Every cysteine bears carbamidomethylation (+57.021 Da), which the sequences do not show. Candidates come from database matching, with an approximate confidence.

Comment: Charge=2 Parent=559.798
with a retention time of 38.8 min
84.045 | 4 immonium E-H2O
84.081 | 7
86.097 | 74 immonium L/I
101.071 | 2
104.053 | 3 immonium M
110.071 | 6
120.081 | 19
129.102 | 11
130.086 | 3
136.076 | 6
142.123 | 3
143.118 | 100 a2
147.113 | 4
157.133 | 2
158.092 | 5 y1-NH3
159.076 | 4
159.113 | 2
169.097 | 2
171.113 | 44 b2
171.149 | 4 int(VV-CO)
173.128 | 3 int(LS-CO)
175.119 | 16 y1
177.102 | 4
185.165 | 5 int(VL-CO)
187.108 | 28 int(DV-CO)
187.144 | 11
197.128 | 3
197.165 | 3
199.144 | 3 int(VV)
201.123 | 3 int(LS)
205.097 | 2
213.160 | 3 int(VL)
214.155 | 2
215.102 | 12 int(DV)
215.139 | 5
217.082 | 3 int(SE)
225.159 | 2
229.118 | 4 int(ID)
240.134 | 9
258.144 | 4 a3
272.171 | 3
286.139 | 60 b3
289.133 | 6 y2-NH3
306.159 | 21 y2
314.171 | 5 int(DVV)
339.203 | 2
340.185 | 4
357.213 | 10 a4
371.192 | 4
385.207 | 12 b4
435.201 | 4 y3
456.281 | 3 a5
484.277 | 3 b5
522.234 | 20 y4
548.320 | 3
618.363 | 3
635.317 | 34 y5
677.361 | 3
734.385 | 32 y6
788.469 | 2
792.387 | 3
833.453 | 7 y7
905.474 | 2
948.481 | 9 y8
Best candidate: GIDVVLSEMR, probability 0.99
Modified residues: none; Formula: C47H83N13O16S; Share of listed intensity explained: 79%; Protein match: Large ribosomal subunit protein bL28 (rpmB, B6EPP2); Observed mass: 1117.581 Da

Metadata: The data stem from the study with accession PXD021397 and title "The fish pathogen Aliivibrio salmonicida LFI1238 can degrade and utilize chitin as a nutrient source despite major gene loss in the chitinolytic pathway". The sample was prepared from Aliivibrio salmonicida LFI1238. Enzyme used for proteolysis: trypsin. Instrument: Q Exactive, HCD.